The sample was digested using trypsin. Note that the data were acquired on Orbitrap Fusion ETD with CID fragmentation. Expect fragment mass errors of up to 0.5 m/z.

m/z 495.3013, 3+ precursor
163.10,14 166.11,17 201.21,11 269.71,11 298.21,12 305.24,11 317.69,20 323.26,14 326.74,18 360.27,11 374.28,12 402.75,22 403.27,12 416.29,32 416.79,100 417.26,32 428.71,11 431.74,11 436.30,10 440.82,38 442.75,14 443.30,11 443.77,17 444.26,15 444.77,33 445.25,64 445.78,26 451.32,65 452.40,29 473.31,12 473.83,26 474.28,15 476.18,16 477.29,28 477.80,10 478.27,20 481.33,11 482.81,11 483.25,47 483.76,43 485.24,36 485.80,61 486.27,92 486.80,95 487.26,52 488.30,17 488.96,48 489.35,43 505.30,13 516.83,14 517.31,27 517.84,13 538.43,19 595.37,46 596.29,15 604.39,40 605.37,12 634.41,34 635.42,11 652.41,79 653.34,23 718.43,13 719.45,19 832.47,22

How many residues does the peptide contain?
9 residues long.

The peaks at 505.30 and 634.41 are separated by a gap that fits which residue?
It works out to 129.11, which fits glutamate (E) (residue mass 129.04).

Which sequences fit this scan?
(+304.21)-LSEVVGSGK(+304.21)
P(correct): 0.95
Other contenders: -

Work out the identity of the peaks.
326.74 is y(4)++, 416.79 is b(5)++, 445.25 is b(6)++, 451.32 is y(1), 477.29 is a(2), 488.96 is b(7)++, 505.30 is b(2), 517.31 is b(8)++, 595.37 is y(3), 596.29 is y(3) iso1, 634.41 is b(3), 635.42 is b(3) iso1, 652.41 is y(4), 653.34 is y(4) iso1, 832.47 is b(5)

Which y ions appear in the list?
y1, y3 and y4.

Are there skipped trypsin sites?
Zero missed sites.

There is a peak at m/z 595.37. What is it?
The peak at m/z 595.37 is the ion y(3), which here means the last 3 residues (SGK), charge 1+.

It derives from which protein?
Lipoamide acyltransferase component of branched-chain alpha-keto acid dehydrogenase complex, mitochondrial (DBT, P11182), residues 188 to 196.